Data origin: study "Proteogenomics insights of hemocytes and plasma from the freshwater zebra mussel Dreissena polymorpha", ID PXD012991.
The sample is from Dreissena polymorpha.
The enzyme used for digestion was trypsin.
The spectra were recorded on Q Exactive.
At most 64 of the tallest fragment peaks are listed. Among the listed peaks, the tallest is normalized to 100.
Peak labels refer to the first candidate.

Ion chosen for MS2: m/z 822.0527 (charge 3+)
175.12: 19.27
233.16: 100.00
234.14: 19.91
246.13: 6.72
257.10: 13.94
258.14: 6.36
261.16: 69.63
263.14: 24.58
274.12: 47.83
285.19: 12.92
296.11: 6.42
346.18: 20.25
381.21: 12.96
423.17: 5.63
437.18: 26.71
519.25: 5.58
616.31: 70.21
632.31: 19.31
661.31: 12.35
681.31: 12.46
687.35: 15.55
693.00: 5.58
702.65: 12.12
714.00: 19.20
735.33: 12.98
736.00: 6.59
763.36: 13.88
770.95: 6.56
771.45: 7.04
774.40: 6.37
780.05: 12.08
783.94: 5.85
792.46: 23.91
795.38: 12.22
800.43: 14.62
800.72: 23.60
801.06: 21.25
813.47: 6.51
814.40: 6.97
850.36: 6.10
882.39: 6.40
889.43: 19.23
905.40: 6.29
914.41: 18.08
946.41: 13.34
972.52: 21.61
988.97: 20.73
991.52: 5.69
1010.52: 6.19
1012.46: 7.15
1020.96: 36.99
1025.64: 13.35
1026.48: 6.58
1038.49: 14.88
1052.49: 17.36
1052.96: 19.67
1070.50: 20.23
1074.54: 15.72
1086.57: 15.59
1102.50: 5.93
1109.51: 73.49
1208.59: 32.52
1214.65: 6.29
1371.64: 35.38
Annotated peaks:
| m/z | ion |
|---|---|
| 233.16 | a2 |
| 261.16 | b2 |
| 1020.96 | y18-CH4SO(2+) |
| 800.72 | precursor-CH4SO(3+) |
| 1070.50 | y19-CH4SO(2+) |
| 234.14 | y2 |
| 1052.96 | y18(2+) |
| 914.41 | y15-CH4SO(2+) |
| 1038.49 | y8-NH3 |
| 946.41 | y15(2+) |
| 735.33 | y19(3+) |
| 381.21 | y3 |
| 285.19 | internal-GVK |
| 1102.50 | y19(2+) |
| 991.52 | y8-CH4SO |
| 519.25 | y8-H2O(2+) |
Ranking: {"LFVGGVKDDM[+15.9949]SEDM[+15.9949]IREEFSK": "high"}
Chemical formula: C105H166N26O38S2 | Calculated monoisotopic mass: 2463.1298 Da | Explained intensity: 33% | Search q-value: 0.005 | Protein: RRM domain-containing protein (DPMN_017848, A0A9D4S7U8) | Species: Dreissena polymorpha | Neutral mass: 2463.136 Da | Residues whose order the peaks leave open: L1-F2, G4-V6, K7-E18, S20-K21